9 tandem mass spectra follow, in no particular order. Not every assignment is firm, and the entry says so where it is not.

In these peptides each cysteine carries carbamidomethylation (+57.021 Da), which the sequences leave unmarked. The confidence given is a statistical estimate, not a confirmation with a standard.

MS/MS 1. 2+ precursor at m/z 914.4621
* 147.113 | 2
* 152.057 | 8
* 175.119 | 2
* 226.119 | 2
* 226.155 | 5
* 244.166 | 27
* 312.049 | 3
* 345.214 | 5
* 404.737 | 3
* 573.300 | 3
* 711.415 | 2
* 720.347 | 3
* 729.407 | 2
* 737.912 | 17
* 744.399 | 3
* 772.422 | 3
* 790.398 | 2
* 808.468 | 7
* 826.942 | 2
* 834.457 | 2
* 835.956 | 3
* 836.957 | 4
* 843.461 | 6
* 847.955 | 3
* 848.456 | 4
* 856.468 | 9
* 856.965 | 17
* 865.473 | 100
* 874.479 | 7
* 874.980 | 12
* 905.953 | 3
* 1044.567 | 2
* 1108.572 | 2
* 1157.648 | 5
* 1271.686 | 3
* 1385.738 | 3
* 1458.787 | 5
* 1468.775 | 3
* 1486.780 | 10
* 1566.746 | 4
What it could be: {"SVS[Phospho]PIRFQFLNNTPK": "90%", "S[Phospho]VSPIRFQFLNNTPK": "5%"}
Modifications: phosphorylation on S3 | Precursor error: +0.9 ppm | Matched intensity: 64% | Neutral mass: 1826.910 Da | Residues whose order the peaks leave open: S1-S3, P4-R6, F7-L10
Peak identities (first sequence):
* 147.113 | 2 "y1"
* 152.057 | 8 "?"
* 175.119 | 2 "?"
* 226.119 | 2 "?"
* 226.155 | 5 "y2-H2O"
* 244.166 | 27 "y2"
* 312.049 | 3 "?"
* 345.214 | 5 "y3"
* 404.737 | 3 "?"
* 573.300 | 3 "y5"
* 711.415 | 2 "?"
* 720.347 | 3 "b6"
* 729.407 | 2 "?"
* 737.912 | 17 "y12^2"
* 744.399 | 3 "?"
* 772.422 | 3 "y13-H3PO4^2"
* 790.398 | 2 "?"
* 808.468 | 7 "?"
* 826.942 | 2 "?"
* 834.457 | 2 "?"
* 835.956 | 3 "?"
* 836.957 | 4 "?"
* 843.461 | 6 "?"
* 847.955 | 3 "?"
* 848.456 | 4 "?"
* 856.468 | 9 "?"
* 856.965 | 17 "?"
* 865.473 | 100 "p-H3PO4^2"
* 874.479 | 7 "?"
* 874.980 | 12 "?"
* 905.953 | 3 "p-NH3^2"
* 1044.567 | 2 "b9-H3PO4"
* 1108.572 | 2 "y9"
* 1157.648 | 5 "b10-H3PO4"
* 1271.686 | 3 "b11-H3PO4"
* 1385.738 | 3 "b12-H3PO4"
* 1458.787 | 5 "?"
* 1468.775 | 3 "?"
* 1486.780 | 10 "b13-H3PO4"
* 1566.746 | 4 "b13-H2O"

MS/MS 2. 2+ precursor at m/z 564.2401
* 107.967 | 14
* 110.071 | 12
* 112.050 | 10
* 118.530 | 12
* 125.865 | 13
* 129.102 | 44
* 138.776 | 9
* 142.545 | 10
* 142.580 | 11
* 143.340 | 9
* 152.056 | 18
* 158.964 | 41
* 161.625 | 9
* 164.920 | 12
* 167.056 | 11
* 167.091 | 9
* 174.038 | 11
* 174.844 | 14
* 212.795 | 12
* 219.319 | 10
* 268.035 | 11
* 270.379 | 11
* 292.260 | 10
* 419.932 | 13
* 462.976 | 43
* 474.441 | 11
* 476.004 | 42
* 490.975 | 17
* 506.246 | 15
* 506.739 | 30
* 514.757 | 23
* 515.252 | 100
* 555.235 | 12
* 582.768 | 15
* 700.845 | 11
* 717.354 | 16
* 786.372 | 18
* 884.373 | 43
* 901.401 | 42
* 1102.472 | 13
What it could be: not identified
Neutral mass: 1126.466 Da

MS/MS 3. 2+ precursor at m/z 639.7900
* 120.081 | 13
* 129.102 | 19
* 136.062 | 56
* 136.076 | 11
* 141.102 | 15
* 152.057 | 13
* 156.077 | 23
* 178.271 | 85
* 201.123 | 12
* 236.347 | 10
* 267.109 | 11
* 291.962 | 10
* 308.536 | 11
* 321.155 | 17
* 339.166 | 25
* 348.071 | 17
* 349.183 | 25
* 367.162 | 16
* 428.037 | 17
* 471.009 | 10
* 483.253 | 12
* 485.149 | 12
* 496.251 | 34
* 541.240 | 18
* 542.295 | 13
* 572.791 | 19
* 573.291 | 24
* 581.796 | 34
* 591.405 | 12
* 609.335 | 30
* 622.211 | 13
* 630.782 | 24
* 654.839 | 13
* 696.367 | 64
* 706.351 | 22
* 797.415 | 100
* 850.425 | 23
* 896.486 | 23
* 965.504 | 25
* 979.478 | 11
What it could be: {"QSS[Phospho]VTSLFSSR": "80%", "QS[Phospho]SVTSLFSSR": "20%"}
Neutral mass: 1277.565 Da
Peak identities (first sequence):
* 120.081 | 13 "immonium F"
* 129.102 | 19 "?"
* 136.062 | 56 "?"
* 136.076 | 11 "?"
* 141.102 | 15 "?"
* 152.057 | 13 "?"
* 156.077 | 23 "?"
* 178.271 | 85 "?"
* 201.123 | 12 "?"
* 236.347 | 10 "?"
* 267.109 | 11 "?"
* 291.962 | 10 "?"
* 308.536 | 11 "?"
* 321.155 | 17 "?"
* 339.166 | 25 "?"
* 348.071 | 17 "?"
* 349.183 | 25 "y3"
* 367.162 | 16 "?"
* 428.037 | 17 "?"
* 471.009 | 10 "?"
* 483.253 | 12 "y9-H3PO4^2"
* 485.149 | 12 "?"
* 496.251 | 34 "y4"
* 541.240 | 18 "?"
* 542.295 | 13 "?"
* 572.791 | 19 "?"
* 573.291 | 24 "?"
* 581.796 | 34 "?"
* 591.405 | 12 "?"
* 609.335 | 30 "y5"
* 622.211 | 13 "?"
* 630.782 | 24 "p-H2O^2"
* 654.839 | 13 "?"
* 696.367 | 64 "y6"
* 706.351 | 22 "?"
* 797.415 | 100 "y7"
* 850.425 | 23 "?"
* 896.486 | 23 "y8"
* 965.504 | 25 "y9-H3PO4"
* 979.478 | 11 "?"

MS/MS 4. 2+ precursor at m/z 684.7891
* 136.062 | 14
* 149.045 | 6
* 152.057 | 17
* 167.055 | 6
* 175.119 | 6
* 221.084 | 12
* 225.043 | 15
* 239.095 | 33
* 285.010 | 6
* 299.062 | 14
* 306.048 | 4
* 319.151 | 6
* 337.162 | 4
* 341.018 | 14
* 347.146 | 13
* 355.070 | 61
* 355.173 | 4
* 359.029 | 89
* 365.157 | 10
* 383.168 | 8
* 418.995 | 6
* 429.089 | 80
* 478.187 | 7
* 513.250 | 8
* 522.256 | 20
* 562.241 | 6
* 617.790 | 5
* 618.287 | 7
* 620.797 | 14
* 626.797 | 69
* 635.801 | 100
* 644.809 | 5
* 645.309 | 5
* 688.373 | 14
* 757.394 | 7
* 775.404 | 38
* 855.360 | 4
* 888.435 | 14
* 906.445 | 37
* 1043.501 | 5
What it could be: no peptide assigned
Neutral mass: 1367.564 Da

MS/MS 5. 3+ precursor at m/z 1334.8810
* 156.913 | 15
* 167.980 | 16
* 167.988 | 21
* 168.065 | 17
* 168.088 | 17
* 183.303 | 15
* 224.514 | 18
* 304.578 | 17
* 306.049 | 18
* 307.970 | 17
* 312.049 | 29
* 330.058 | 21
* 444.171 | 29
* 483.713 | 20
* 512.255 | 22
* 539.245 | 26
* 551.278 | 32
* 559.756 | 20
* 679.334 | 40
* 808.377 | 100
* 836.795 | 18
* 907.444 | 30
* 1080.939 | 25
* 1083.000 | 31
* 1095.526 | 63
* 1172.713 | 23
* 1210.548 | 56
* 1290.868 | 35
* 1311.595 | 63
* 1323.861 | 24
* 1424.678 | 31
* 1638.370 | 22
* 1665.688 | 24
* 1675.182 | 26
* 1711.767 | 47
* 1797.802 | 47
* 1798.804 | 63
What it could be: none found
Neutral mass: 4001.621 Da

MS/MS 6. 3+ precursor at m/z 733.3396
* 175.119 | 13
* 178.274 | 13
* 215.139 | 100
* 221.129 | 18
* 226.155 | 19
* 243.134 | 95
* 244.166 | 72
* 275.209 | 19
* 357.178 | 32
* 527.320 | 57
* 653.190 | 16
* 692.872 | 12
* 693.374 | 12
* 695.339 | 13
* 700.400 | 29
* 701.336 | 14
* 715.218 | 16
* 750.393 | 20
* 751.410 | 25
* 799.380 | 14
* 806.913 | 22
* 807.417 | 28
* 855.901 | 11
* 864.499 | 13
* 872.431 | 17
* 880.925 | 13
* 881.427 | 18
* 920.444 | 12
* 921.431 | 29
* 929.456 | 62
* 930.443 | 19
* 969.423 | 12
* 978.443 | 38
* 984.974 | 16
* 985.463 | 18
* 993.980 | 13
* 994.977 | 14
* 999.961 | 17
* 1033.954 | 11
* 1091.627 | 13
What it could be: {"LENMNNS[Phospho]SHNLLSHPSVPK": "50%", "LENMNNSS[Phospho]HNLLSHPSVPK": "45%"}
Neutral mass: 2196.997 Da
Peak identities (first sequence):
* 175.119 | 13 "?"
* 178.274 | 13 "?"
* 215.139 | 100 "a2"
* 221.129 | 18 "?"
* 226.155 | 19 "y2-H2O"
* 243.134 | 95 "b2"
* 244.166 | 72 "y2"
* 275.209 | 19 "?"
* 357.178 | 32 "b3"
* 527.320 | 57 "y5"
* 653.190 | 16 "?"
* 692.872 | 12 "y13-H3PO4^2"
* 693.374 | 12 "y13-H3PO4^2 isotope"
* 695.339 | 13 "?"
* 700.400 | 29 "?"
* 701.336 | 14 "?"
* 715.218 | 16 "?"
* 750.393 | 20 "?"
* 751.410 | 25 "y7"
* 799.380 | 14 "?"
* 806.913 | 22 "y15-H3PO4^2"
* 807.417 | 28 "y15-H3PO4^2 isotope"
* 855.901 | 11 "y15^2"
* 864.499 | 13 "y8"
* 872.431 | 17 "y16-H3PO4^2"
* 880.925 | 13 "?"
* 881.427 | 18 "?"
* 920.444 | 12 "?"
* 921.431 | 29 "y16^2"
* 929.456 | 62 "y17-H3PO4^2"
* 930.443 | 19 "?"
* 969.423 | 12 "b17-NH3^2"
* 978.443 | 38 "y17^2"
* 984.974 | 16 "?"
* 985.463 | 18 "?"
* 993.980 | 13 "y18-H3PO4^2"
* 994.977 | 14 "?"
* 999.961 | 17 "?"
* 1033.954 | 11 "y18-H2O^2"
* 1091.627 | 13 "y10"

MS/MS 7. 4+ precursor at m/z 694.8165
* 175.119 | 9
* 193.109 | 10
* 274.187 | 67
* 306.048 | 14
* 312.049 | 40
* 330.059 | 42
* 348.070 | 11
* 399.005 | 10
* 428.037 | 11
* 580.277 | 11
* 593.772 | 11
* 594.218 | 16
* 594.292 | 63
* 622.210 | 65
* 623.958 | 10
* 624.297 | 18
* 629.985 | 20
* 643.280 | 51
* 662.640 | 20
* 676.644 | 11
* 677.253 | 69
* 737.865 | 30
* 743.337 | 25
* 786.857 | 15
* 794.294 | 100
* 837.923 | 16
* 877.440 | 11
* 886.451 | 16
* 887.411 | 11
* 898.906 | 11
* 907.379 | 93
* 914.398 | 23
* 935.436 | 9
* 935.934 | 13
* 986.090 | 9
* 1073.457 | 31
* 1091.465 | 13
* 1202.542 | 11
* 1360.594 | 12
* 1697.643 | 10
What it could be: unknown
Neutral mass: 2775.237 Da

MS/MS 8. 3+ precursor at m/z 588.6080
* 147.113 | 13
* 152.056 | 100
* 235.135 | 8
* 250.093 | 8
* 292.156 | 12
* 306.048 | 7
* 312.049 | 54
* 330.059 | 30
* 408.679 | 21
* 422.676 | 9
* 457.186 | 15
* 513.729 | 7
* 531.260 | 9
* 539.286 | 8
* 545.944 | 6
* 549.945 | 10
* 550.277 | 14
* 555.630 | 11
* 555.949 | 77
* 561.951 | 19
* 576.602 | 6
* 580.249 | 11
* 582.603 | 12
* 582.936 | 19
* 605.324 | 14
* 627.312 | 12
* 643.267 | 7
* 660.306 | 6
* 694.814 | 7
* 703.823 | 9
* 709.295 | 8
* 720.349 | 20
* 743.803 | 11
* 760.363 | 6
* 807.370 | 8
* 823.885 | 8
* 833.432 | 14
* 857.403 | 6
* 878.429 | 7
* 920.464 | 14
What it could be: {"RRSS[Phospho]NYSLDGSNSLK": "55%", "RRS[Phospho]SNYSLDGSNSLK": "40%"}
Neutral mass: 1762.802 Da
Peak identities (first sequence):
* 147.113 | 13 "y1"
* 152.056 | 100 "?"
* 235.135 | 8 "b4-H3PO4^2"
* 250.093 | 8 "?"
* 292.156 | 12 "b5-H3PO4^2"
* 306.048 | 7 "?"
* 312.049 | 54 "?"
* 330.059 | 30 "?"
* 408.679 | 21 "?"
* 422.676 | 9 "b6^2"
* 457.186 | 15 "b7-H2O^2"
* 513.729 | 7 "b8-H2O^2"
* 531.260 | 9 "?"
* 539.286 | 8 "?"
* 545.944 | 6 "?"
* 549.945 | 10 "?"
* 550.277 | 14 "?"
* 555.630 | 11 "?"
* 555.949 | 77 "p-H3PO4^3"
* 561.951 | 19 "?"
* 576.602 | 6 "?"
* 580.249 | 11 "b9^2"
* 582.603 | 12 "p-H2O^3"
* 582.936 | 19 "p-NH3^3"
* 605.324 | 14 "y6"
* 627.312 | 12 "?"
* 643.267 | 7 "b11-H2O^2"
* 660.306 | 6 "b12-H3PO4^2"
* 694.814 | 7 "?"
* 703.823 | 9 "b13-H3PO4^2"
* 709.295 | 8 "b12^2"
* 720.349 | 20 "y7"
* 743.803 | 11 "b13-H2O^2"
* 760.363 | 6 "b14-H3PO4^2"
* 807.370 | 8 "?"
* 823.885 | 8 "?"
* 833.432 | 14 "y8"
* 857.403 | 6 "?"
* 878.429 | 7 "?"
* 920.464 | 14 "y9"

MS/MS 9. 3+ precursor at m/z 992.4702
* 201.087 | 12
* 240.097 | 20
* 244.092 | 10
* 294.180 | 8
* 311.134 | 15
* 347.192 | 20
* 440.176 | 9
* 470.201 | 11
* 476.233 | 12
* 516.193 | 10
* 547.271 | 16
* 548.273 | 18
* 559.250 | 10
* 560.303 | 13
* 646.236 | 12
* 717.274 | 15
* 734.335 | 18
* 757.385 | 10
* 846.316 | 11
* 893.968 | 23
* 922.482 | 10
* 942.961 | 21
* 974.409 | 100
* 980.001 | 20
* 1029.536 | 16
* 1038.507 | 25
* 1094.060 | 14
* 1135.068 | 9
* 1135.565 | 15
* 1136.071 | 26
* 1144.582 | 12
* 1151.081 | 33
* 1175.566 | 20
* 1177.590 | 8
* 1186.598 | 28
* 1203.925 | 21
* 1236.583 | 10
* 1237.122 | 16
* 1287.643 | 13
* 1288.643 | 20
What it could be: {"S[Phospho]SFTTANEVDSEILLLHGSSESSPIFK": "45%", "SS[Phospho]FTTANEVDSEILLLHGSSESSPIFK": "45%"}
Neutral mass: 2974.389 Da
Peak identities (first sequence):
* 201.087 | 12 "?"
* 240.097 | 20 "?"
* 244.092 | 10 "?"
* 294.180 | 8 "y2"
* 311.134 | 15 "?"
* 347.192 | 20 "?"
* 440.176 | 9 "?"
* 470.201 | 11 "?"
* 476.233 | 12 "?"
* 516.193 | 10 "?"
* 547.271 | 16 "?"
* 548.273 | 18 "?"
* 559.250 | 10 "?"
* 560.303 | 13 "?"
* 646.236 | 12 "?"
* 717.274 | 15 "?"
* 734.335 | 18 "?"
* 757.385 | 10 "?"
* 846.316 | 11 "?"
* 893.968 | 23 "?"
* 922.482 | 10 "y17^2"
* 942.961 | 21 "?"
* 974.409 | 100 "?"
* 980.001 | 20 "y18^2"
* 1029.536 | 16 "y19^2"
* 1038.507 | 25 "y10"
* 1094.060 | 14 "y20^2"
* 1135.068 | 9 "?"
* 1135.565 | 15 "?"
* 1136.071 | 26 "?"
* 1144.582 | 12 "?"
* 1151.081 | 33 "y21^2"
* 1175.566 | 20 "y11"
* 1177.590 | 8 "y22-H2O^2"
* 1186.598 | 28 "y22^2"
* 1203.925 | 21 "?"
* 1236.583 | 10 "?"
* 1237.122 | 16 "y23^2"
* 1287.643 | 13 "y24^2"
* 1288.643 | 20 "y12"

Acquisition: The study's record names Saccharomyces cerevisiae and Homo sapiens. Instrument used: Orbitrap Fusion Lumos.